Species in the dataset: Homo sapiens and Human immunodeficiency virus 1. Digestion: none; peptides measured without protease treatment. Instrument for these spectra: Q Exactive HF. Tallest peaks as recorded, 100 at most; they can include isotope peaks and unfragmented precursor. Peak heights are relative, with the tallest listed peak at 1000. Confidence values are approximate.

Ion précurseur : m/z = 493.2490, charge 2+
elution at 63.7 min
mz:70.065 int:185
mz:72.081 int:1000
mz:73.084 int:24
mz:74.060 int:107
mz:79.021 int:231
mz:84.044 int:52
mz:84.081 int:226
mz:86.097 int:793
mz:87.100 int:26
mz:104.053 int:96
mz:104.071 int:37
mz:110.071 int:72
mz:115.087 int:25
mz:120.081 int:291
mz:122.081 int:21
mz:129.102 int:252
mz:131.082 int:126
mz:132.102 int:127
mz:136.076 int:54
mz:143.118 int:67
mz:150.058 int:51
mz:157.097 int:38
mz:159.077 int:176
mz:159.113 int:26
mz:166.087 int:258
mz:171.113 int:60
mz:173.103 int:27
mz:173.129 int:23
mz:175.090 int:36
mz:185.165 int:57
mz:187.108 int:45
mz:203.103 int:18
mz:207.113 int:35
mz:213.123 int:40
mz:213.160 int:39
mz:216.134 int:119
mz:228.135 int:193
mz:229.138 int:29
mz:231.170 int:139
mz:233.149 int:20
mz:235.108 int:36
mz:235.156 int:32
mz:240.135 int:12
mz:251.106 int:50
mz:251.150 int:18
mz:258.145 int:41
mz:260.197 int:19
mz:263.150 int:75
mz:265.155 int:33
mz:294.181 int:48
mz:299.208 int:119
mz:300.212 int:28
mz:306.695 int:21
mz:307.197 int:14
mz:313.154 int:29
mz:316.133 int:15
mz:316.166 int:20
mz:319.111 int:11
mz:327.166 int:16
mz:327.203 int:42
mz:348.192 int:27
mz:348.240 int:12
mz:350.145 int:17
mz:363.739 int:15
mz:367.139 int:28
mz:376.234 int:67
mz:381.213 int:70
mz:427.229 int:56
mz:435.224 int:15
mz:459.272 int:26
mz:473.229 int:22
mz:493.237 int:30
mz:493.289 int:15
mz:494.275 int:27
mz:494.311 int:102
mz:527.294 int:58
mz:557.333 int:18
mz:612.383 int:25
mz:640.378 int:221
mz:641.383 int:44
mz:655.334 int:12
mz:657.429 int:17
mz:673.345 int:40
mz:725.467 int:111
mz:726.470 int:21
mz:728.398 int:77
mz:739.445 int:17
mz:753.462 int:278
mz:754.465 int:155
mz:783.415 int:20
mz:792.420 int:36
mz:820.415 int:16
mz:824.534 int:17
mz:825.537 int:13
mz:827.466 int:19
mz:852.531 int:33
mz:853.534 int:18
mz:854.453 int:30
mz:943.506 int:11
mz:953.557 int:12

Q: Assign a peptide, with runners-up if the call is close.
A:
#1 MANRLSFF (0.98)

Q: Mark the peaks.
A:
m/z 86.10: immonium L/I
m/z 87.10: immonium L/I iso1
m/z 104.05: immonium M
m/z 120.08: immonium F
m/z 166.09: y1
m/z 175.09: a2
m/z 313.15: y2
m/z 348.19: int(LSF)
m/z 473.23: b4
m/z 655.33: b6-H2O
m/z 673.35: b6
m/z 783.42: y6
m/z 792.42: a7
m/z 820.42: b7
m/z 854.45: y7

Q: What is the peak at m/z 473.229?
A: What appears at m/z 473.229 is b4, namely the first 4 residues (MANR), charge 1+.

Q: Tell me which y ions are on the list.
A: y1, y2, y6 and y7.

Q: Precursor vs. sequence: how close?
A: -1.7 ppm, based on a calculated m/z of 493.2498.